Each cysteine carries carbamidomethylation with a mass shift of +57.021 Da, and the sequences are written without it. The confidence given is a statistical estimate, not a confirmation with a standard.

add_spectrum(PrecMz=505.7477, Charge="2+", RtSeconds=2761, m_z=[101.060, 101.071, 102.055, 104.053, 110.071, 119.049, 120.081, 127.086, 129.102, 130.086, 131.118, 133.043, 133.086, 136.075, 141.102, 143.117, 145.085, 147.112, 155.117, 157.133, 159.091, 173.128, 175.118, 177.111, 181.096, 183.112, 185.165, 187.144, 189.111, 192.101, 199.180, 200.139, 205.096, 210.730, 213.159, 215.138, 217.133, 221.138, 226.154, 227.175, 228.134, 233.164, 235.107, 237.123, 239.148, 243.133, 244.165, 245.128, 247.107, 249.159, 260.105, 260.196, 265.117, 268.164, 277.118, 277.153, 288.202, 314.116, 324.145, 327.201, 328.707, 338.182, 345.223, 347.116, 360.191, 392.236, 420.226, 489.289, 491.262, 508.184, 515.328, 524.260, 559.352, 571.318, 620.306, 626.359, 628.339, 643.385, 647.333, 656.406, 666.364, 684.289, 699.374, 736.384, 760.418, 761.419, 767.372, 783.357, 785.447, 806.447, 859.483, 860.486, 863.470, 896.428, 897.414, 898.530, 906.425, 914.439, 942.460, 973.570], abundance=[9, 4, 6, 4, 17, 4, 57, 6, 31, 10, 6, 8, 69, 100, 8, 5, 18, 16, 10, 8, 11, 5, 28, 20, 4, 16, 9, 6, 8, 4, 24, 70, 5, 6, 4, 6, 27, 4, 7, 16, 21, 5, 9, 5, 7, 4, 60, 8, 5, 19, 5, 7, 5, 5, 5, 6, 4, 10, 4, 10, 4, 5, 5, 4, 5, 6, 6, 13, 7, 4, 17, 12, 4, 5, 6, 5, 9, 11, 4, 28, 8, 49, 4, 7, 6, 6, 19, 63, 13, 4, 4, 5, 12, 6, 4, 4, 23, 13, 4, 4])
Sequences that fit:
#1 NLVCWYR (prob. 0.99)
Formula: C46H67N13O11S; Cleavages seen: 5 of 6; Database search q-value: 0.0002; Source protein: Uncharacterized protein CG3556-like (LOC116294069, A0A6P8HXR4)
Marked peaks: 133.043: immonium C(cam), 136.075: immonium Y, 159.091: immonium W, 175.118: y1, 200.139: a2, 228.134: b2, 327.201: b3, 338.182: y2, 524.260: y3, 684.289: y4, 783.357: y5

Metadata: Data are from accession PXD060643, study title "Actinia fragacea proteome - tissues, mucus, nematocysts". The sample originates from Actinia fragacea. Recorded for this sample: material: nematocysts; extract: SDT buffer protein extract, trypsin digest. The peptides come from proteins digested with trypsin. Run on Q Exactive HF.